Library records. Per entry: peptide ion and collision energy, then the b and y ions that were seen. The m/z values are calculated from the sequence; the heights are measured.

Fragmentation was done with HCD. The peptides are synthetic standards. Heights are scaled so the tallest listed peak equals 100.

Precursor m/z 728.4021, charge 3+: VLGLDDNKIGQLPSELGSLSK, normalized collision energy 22
147.113=8 [y1]
213.160=43 [b2]
270.181=13 [b3]
383.265=8 [b4]
459.251=42 [y9^2]
498.292=8 [b5]
515.793=7 [y10^2]
577.314=11 [b11^2]
608.333=5 [y12^2]
633.856=29 [b12^2]
727.362=4 [b7]
785.944=8 [y15^2]
843.457=14 [y16^2]
855.457=6 [b8]
900.971=49 [y17^2]
917.494=67 [y9]
957.513=11 [y18^2]
986.023=100 [y19^2]
1042.565=6 [y20^2]
1266.705=8 [b12]

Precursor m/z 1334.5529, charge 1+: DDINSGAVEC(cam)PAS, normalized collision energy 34
231.061=5 [b2]
274.140=100 [y3]
344.145=15 [b3]
434.170=81 [y4]
458.188=17 [b4]
545.220=22 [b5]
602.242=12 [b6]
673.279=46 [b7]
772.347=19 [b8]
901.390=9 [b9]

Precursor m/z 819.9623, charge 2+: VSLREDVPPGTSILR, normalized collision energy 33
175.119=36 [y1]
420.751=7 [y8^2]
456.293=9 [b4]
585.336=6 [b5]
700.362=100 [b6]
743.441=9 [y7]
799.431=43 [b7]
840.494=78 [y8]
939.562=83 [y9]
1054.589=9 [y10]
1151.605=4 [b11]
1183.632=13 [y11]
1238.638=6 [b12]
1351.722=5 [b13]
1464.806=12 [b14]

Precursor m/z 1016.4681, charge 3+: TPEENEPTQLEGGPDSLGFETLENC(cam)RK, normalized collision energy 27
147.113=1 [y1]
199.108=11 [b2]
303.214=1 [y2]
328.150=11 [b3]
410.211=2 [y6^2]
457.193=13 [b4]
460.735=6 [y7^2]
463.245=3 [y3]
525.256=3 [y8^2]
571.236=12 [b5]
577.287=10 [y4]
598.790=5 [y9^2]
627.301=14 [y10^2]
683.843=4 [y11^2]
700.278=45 [b6]
706.330=9 [y5]
727.359=20 [y12^2]
797.331=2 [b7]
819.414=7 [y6]
833.399=12 [y14^2]
861.909=9 [y15^2]
890.420=34 [y16^2]
920.462=11 [y7]
954.941=20 [y17^2]
1011.483=40 [y18^2]
1026.438=9 [b9]
1049.504=9 [y8]
1075.513=5 [y19^2]
1126.037=6 [y20^2]
1139.521=8 [b10]
1174.563=100 [y21^2]
1196.573=6 [y9]
1239.084=14 [y22^2]
1253.594=22 [y10]
1268.564=9 [b11]
1296.106=18 [y23^2]
1325.586=3 [b12]
1360.627=13 [y24^2]
1366.678=4 [y11]
1382.607=4 [b13]
1453.710=5 [y12]
1473.675=1 [y26^2]
1568.737=1 [y13]
1594.687=3 [b15]
1665.790=2 [y14]
1722.812=1 [y15]
1779.833=3 [y16]
1908.876=2 [y17]

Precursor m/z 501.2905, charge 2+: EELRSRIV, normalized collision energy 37
118.086=19 [y1]
231.170=6 [y2]
259.092=22 [b2]
372.248=100 [y6^2]
386.209=45 [b6^2]
436.769=24 [y7^2]
442.751=25 [b7^2]
474.303=50 [y4]
528.278=7 [b4]
615.310=4 [b5]

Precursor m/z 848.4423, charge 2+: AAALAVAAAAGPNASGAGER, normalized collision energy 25
143.081=1 [b2]
175.119=4 [y1]
214.119=10 [b3]
327.203=14 [b4]
361.183=3 [y3]
398.240=25 [b5]
489.242=4 [y5]
497.308=28 [b6]
564.773=1 [y13^2]
568.345=26 [b7]
576.274=4 [y6]
639.382=29 [b8]
647.311=3 [y7]
710.420=36 [b9]
781.457=17 [b10]
838.478=5 [b11]
858.406=42 [y9]
915.428=100 [y10]
986.465=52 [y11]
1057.502=37 [y12]
1128.539=32 [y13]
1199.576=33 [y14]
1298.645=11 [y15]
1369.682=4 [y16]

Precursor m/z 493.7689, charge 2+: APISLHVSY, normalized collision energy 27
169.097=23 [b2]
182.081=12 [y1]
269.113=19 [y2]
282.181=6 [b3]
310.182=3 [b6^2]
359.716=4 [b7^2]
368.182=2 [y3]
369.213=2 [b4]
403.232=11 [b8^2]
409.724=4 [y7^2]
458.250=100 [y8^2]
482.297=1 [b5]
505.241=7 [y4]
618.325=4 [y5]
619.356=10 [b6]
705.357=36 [y6]
718.425=11 [b7]
805.457=7 [b8]
818.441=35 [y7]
915.493=8 [y8]

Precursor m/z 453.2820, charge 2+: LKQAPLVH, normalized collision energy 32
156.077=100 [y1]
233.145=3 [y4^2]
242.186=18 [b2]
255.145=26 [y2]
368.229=3 [y3]
370.245=14 [b3]
396.740=19 [y7^2]
441.282=4 [b4]
465.282=49 [y4]
536.319=24 [y5]
538.335=2 [b5]
651.419=2 [b6]
664.378=18 [y6]
750.487=2 [b7]
792.473=4 [y7]

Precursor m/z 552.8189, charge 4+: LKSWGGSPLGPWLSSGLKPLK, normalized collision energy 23
147.113=2 [y1]
242.186=3 [b2]
315.174=1 [b6^2]
357.250=3 [y3]
358.690=13 [b7^2]
407.216=13 [b8^2]
409.248=38 [y11^3]
415.261=3 [y8^2]
428.255=28 [y12^3]
463.758=8 [b9^2]
471.803=4 [y9^2]
492.269=9 [b10^2]
498.301=80 [y14^3]
515.298=2 [b4]
527.312=6 [y15^3]
540.795=1 [b11^2]
546.319=1 [y16^3]
564.842=8 [y10^2]
572.319=1 [b5]
613.369=51 [y11^2]
629.341=4 [b6]
641.880=100 [y12^2]
650.360=2 [b19^3]
655.450=1 [y6]
656.363=2 [y19^3]
690.377=1 [b13^2]
698.422=20 [y13^2]
699.061=3 [y20^3]
716.373=28 [b7]
742.482=1 [y7]
746.948=41 [y14^2]
790.464=2 [y15^2]
813.425=2 [b8]
829.514=2 [y8]
847.485=3 [y17^2]
862.462=1 [b17^2]
926.509=8 [b9]
942.598=1 [y9]
983.531=7 [b10]

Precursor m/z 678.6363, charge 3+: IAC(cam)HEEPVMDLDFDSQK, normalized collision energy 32
147.113=37 [y1]
185.128=23 [b2]
275.171=9 [y2]
362.203=41 [y3]
370.655=6 [b6^2]
419.182=49 [b7^2]
468.716=8 [b8^2]
477.230=19 [y4]
482.218=11 [b4]
591.750=6 [b10^2]
611.261=24 [b5]
624.299=45 [y5]
739.326=70 [y6]
740.303=100 [b6]
837.356=12 [b7]
852.410=40 [y7]
936.424=47 [b8]
967.437=49 [y8]
1098.477=34 [y9]
1182.492=18 [b10]

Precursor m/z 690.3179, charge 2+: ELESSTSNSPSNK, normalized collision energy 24
147.113=10 [y1]
243.134=55 [b2]
261.156=8 [y2]
348.188=11 [y3]
372.177=33 [b3]
445.241=83 [y4]
459.209=11 [b4]
504.733=11 [y10^2]
532.273=43 [y5]
546.241=4 [b5]
569.255=22 [y11^2]
625.797=7 [y12^2]
646.315=29 [y6]
733.348=66 [y7]
834.395=67 [y8]
921.427=64 [y9]
935.395=11 [b9]
1008.459=100 [y10]
1119.480=7 [b11]
1137.502=67 [y11]

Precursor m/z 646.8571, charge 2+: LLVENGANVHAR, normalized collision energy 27
175.119=14 [y1]
227.175=92 [b2]
246.156=17 [y2]
326.244=19 [b3]
383.215=18 [y3]
419.718=13 [y8^2]
455.286=10 [b4]
482.283=11 [y4]
484.239=22 [y9^2]
533.773=100 [y10^2]
590.315=23 [y11^2]
596.326=13 [y5]
667.363=15 [y6]
724.385=46 [y7]
838.428=77 [y8]
967.470=90 [y9]
1047.558=5 [b10]
1066.539=56 [y10]

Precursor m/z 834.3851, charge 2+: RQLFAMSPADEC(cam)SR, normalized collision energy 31
175.119=25 [y1]
422.182=21 [y3]
551.224=100 [y4]
747.397=13 [b6]
921.373=13 [y8]
1117.546=90 [b10]
1123.451=13 [y10]
1246.589=13 [b11]
1270.519=16 [y11]
1383.603=11 [y12]
1511.662=27 [y13]